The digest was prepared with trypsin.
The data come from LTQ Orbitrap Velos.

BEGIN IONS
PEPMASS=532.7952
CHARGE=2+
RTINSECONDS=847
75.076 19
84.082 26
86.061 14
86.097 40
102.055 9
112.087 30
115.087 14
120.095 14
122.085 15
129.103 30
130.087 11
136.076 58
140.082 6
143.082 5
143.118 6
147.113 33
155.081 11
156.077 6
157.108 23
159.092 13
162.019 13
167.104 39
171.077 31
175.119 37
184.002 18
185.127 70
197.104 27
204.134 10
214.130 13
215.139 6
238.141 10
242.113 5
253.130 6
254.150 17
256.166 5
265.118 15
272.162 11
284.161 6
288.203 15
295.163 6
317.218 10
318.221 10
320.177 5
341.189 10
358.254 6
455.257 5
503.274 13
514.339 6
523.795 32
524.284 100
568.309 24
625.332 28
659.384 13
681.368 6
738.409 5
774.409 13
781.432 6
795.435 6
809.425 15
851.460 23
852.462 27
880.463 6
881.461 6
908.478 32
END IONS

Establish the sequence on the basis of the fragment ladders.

Since the precursor at m/z 532.7952 has charge 2+, its neutral mass is 1063.576 Da.

The y series is read from the C-terminus and starts from water plus a proton (19.018):
y1 175.119: +156.101 = R
y 524.284: +349.165 = unidentified residues
y 625.332: +101.048 = T
y 738.409: +113.077 = L/I
y 851.460: +113.051 = P(+15.99)
y 908.478: +57.018 = G
From: last y ion; to: whole peptide (MH+); difference: 156.11 = R

Putting the steps together: RGP[+15.9949]LT(349.165 Da)R. This is not a full sequence. L = Leu or Ile.

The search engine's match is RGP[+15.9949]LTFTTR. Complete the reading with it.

349.165 Da is FTT, whose residues add up to 349.164.
The whole peptide comes to 1063.577 Da, against 1063.576 measured.

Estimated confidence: 0.90
Matched peaks:
y(4)	524.284
imm(L/I)	86.097
y(1)	175.119
y(8)	908.478
prec-18^2	523.795
imm(R-17)	112.087
y(5)	625.332
b(2)-17	197.104
y(1)-18	157.108
y(7)	851.460
b(2)	214.130
int. GP[+15.9949]L	284.161
y(6)	738.409